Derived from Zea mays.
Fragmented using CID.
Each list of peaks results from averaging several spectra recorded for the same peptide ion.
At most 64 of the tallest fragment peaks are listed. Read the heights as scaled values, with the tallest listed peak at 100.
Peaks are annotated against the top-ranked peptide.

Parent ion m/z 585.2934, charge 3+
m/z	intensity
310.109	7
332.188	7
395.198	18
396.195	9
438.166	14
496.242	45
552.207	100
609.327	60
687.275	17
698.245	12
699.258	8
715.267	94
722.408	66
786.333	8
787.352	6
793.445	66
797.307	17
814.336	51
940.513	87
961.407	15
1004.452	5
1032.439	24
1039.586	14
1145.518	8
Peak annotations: 395.198 = y3 +GYR, 496.242 = y4 +T, 609.327 = y5 +L, 722.408 = y6 +L, 793.445 = y7 +A, 940.513 = y8 +F, 1039.586 = y9 +V, 310.109 = b3 +HN[+0.9840]G, 438.166 = b4 +Q, 552.207 = b5 +N, 715.267 = b6 +Y, 814.336 = b7 +V, 961.407 = b8 +F, 1032.439 = b9 +A, 1145.518 = b10 +L, 698.245 = b6-17, 797.307 = b7-17, 687.275 = a6, 786.333 = a7, 1004.452 = a9, 332.188 = int FAL, 396.195 = y3 13C, 699.258 = b6-17 13C
Assignment: HN[+0.9840]GQNYVFALLTGYR
Chance of being right: 95%
Modified residues: deamidation on N2
Formula: C80H116N22O23
Calculated monoisotopic mass: 1752.8584 Da
Order not fixed by the main ion series: H1-G3, G13-R15